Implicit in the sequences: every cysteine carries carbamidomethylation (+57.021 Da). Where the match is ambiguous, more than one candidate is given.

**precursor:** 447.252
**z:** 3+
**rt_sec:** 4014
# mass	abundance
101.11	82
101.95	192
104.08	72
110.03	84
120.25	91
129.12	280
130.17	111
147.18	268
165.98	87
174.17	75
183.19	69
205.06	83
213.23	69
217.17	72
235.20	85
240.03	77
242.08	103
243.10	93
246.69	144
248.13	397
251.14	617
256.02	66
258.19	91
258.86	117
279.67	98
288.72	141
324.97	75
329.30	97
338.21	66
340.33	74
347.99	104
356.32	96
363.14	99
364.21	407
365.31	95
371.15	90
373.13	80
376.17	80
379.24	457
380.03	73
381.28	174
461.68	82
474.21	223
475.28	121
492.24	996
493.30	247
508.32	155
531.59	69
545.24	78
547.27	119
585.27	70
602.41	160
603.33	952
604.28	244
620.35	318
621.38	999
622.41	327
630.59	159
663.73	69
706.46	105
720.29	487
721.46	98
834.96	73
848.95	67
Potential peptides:
1) LHLQEVQLMTK 0.99
Modified residues: none
Formula: C59H102N16O17S
Theoretical neutral mass: 1338.7330 Da
Intensity explained: 62%
Species: Homo sapiens
Stretches of unproven order: L1-H2, Q4-E5, Q7-L8
Interpreted peaks: 147.18 y1 +K; 248.13 y2 +T; 379.24 y3 +M; 620.35 y5 +QL; 545.24 y9^2+; 251.14 b2 +LH; 364.21 b3 +L; 621.38 b5 +QE; 720.29 b6 +V; 547.27 b9^2+ +QLM; 129.12 y1-18; 246.69 b4^2+ or y4^2+; 474.21 y4-18 or b4-18; 492.24 y4 or b4; 603.33 b5-18 or y5-17; 104.08 Imm-M; 110.03 Imm-H; 365.31 b3 isotope; 622.41 b5 isotope; 721.46 b6 isotope

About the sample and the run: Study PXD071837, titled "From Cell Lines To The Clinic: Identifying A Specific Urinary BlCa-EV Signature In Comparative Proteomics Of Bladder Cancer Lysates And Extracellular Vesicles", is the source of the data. Biological source: Homo sapiens. The protease here was trypsin. MS2 spectra: HCD, acquired on Orbitrap Eclipse. Fragments were measured at unit resolution, so match them within 0.5 m/z.